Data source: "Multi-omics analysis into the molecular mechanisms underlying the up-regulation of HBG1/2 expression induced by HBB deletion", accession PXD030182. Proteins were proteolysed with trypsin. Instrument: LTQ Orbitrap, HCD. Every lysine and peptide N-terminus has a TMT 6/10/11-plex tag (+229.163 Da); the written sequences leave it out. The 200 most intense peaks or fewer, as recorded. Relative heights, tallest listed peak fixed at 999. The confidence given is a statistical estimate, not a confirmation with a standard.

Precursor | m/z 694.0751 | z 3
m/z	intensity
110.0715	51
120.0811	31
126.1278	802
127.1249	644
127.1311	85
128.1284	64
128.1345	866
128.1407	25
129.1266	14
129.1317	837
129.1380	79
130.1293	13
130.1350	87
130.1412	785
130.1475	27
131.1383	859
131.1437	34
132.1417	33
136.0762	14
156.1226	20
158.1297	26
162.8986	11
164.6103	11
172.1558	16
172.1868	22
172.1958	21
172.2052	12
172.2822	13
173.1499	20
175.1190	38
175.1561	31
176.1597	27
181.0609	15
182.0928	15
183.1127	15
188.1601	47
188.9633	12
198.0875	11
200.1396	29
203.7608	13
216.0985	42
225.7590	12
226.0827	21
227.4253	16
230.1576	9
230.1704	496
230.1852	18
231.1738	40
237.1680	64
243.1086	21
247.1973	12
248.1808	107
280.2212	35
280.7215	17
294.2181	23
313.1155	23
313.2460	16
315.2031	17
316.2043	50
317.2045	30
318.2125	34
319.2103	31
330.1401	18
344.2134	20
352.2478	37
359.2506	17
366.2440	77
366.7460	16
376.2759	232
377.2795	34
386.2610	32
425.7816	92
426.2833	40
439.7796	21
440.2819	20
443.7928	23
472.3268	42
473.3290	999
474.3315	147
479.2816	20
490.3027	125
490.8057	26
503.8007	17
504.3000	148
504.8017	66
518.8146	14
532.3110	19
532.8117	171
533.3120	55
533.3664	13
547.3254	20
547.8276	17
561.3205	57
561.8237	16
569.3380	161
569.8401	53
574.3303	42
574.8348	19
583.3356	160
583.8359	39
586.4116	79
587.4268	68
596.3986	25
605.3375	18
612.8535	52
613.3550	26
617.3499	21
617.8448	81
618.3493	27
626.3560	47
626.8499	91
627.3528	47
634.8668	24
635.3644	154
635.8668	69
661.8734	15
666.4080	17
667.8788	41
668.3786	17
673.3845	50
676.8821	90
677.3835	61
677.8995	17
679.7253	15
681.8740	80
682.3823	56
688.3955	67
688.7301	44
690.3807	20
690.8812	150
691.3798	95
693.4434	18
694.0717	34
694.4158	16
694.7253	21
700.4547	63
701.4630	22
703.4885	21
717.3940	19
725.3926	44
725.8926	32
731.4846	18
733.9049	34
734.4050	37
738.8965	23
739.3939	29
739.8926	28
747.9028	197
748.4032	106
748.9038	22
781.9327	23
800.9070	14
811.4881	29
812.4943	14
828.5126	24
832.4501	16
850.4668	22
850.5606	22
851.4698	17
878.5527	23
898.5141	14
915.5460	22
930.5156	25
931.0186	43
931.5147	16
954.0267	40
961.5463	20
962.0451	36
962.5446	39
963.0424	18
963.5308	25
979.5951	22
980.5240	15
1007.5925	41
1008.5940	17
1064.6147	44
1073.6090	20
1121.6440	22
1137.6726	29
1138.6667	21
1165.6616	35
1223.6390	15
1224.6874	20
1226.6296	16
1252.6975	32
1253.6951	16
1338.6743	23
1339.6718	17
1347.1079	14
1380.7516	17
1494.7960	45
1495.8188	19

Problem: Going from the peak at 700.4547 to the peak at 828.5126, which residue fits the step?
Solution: The spacing of 128.0579 matches glutamine (Q), whose residue mass is 128.0586.

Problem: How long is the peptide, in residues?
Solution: 13 residues long.

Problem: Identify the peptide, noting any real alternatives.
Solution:
  KGSFEGTSQNLPK, probability 0.99

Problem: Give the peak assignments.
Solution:
y1: 376.2759
y2: 473.3290
y2^2: 237.1680
y3: 586.4116
y4: 700.4547
y5: 828.5126
y6: 915.5460
y8: 1073.6090
b1: 587.4268
b1^2: 294.2181
b3: 731.4846
b3^2: 366.2440
b4: 878.5527
b4^2: 439.7796
b5: 1007.5925
b5^2: 504.3000
b6: 1064.6147
b6^2: 532.8117
b7: 1165.6616
b7^2: 583.3356
b8: 1252.6975
b8^2: 626.8499
b9: 1380.7516
b9^2: 690.8812
b10: 1494.7960
b10^2: 747.9028
y1-NH3: 359.2506
y5-NH3: 811.4881
y6-NH3: 898.5141
b7-H2O^2: 574.3303
b8-H2O^2: 617.8448
b9-H2O^2: 681.8740
b10-H2O^2: 738.8965
b10-NH3^2: 739.3939
a3: 703.4885
a4: 850.5606
a5: 979.5951
a7: 1137.6726
parent-NH3^3: 688.3955
parent^3: 694.0717
internal SQ-H2O: 198.0875
internal SQ: 216.0985
internal QN: 243.1086
internal SQN: 330.1401
Imm-F: 120.0811
whole tag: 230.1704
tag reporter: 126.1278
tag reporter: 127.1249
tag reporter: 127.1311
tag reporter: 128.1284
tag reporter: 128.1345
tag reporter: 128.1407
tag reporter: 129.1266
tag reporter: 129.1317
tag reporter: 129.1380
tag reporter: 130.1293
tag reporter: 130.1350
tag reporter: 130.1412
tag reporter: 130.1475
tag reporter: 131.1383
tag reporter: 131.1437
tag reporter isotope: 132.1417
whole tag isotope: 231.1738
b3^2 isotope: 366.7460
y1 isotope: 377.2795
b4^2 isotope: 440.2819
y2 isotope: 474.3315
b5^2 isotope: 504.8017
b6^2 isotope: 533.3120
b7-H2O^2 isotope: 574.8348
b7^2 isotope: 583.8359
b8-H2O^2 isotope: 618.3493
b8^2 isotope: 627.3528
parent-NH3^3 isotope: 688.7301
b9^2 isotope: 691.3798
y4 isotope: 701.4630
b10-NH3^2 isotope: 739.8926
b10^2 isotope: 748.4032
b10^2 2nd isotope: 748.9038
y5-NH3 isotope: 812.4943
b5 isotope: 1008.5940
a7 isotope: 1138.6667
b8 isotope: 1253.6951